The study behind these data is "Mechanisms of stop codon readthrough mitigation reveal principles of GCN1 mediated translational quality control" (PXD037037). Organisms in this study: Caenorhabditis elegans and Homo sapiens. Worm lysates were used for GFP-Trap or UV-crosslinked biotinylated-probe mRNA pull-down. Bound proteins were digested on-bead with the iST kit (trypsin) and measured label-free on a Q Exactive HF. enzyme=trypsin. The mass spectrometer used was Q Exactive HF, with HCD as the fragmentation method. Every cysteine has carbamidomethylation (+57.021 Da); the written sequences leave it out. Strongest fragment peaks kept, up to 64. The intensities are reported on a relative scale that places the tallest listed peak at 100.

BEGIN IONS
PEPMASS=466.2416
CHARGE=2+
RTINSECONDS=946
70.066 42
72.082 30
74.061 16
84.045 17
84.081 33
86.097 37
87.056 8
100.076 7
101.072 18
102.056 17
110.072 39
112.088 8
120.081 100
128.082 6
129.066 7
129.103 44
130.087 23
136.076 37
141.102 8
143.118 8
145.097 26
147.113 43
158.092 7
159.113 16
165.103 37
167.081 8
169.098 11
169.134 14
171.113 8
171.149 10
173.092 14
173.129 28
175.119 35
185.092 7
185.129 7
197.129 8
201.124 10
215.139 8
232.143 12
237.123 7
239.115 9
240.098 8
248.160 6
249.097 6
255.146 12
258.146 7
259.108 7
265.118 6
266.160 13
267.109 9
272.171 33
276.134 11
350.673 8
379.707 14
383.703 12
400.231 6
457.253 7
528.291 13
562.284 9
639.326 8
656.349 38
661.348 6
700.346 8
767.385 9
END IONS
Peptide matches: {"FQQQQPR": "firm, 99%"}
Chemical formula: C40H62N14O12 | Calculated mass: 930.4672 Da | Precursor error: +1.6 ppm | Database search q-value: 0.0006 | Protein: Prion-like-(Q/N-rich)-domain-bearing protein (pqn-53, Q21793) | Position in protein: 288-294 | Residues the ladder does not order: F1-Q2
Assignments: 70.066 -> P immonium | 84.045 -> Q-NH3 immonium | 101.072 -> Q immonium | 112.088 -> R-NH3 immonium | 120.081 -> F immonium | 158.092 -> y1-NH3+ | 175.119 -> y1+ | 255.146 -> y2-NH3+ | 259.108 -> b2-NH3+ | 272.171 -> y2+ | 276.134 -> b2+ | 400.231 -> y3+ | 528.291 -> y4+ | 639.326 -> y5-NH3+ | 656.349 -> y5+ | 767.385 -> y6-NH3+